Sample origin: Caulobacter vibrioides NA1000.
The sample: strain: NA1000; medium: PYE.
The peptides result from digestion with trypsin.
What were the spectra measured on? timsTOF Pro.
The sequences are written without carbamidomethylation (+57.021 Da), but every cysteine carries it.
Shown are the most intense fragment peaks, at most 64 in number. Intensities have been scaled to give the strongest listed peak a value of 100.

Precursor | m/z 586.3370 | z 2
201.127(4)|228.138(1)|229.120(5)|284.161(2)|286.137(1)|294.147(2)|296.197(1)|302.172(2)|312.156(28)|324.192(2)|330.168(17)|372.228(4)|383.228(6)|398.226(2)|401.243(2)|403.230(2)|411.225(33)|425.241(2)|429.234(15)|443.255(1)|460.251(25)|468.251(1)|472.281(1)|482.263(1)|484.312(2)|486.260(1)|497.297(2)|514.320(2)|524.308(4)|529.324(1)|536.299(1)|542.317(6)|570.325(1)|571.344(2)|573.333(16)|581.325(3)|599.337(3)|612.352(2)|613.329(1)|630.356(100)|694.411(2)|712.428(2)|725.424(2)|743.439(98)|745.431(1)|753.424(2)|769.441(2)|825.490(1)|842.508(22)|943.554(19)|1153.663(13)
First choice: DLTVLGLGLDR, probability 99%
Mods: none
Molecular formula: C51H90N14O17
Mass error: -1.2 ppm
Share of listed intensity explained: 90%
Source protein: TonB-dependent receptor (CCNA_03023, A0A0H3CAJ6)
Location: 233-243
Species: Caulobacter vibrioides
Labelled peaks: a2 201.127; b2 229.120; GLD internal 286.137; a3 302.172; b3-H2O 312.156; b3 330.168; y7++ 372.228; y3 403.230; b4-H2O 411.225; b4 429.234; y4 460.251; y9++ 472.281; a5 514.320; b5-H2O 524.308; b5 542.317; a6 571.344; y5 573.333; b6-H2O 581.325; b6 599.337; y6-H2O 612.352; y6-NH3 613.329; y6 630.356; b7-H2O 694.411; b7 712.428; y7-H2O 725.424; y7 743.439; b8 769.441; y8-NH3 825.490; y8 842.508; y9 943.554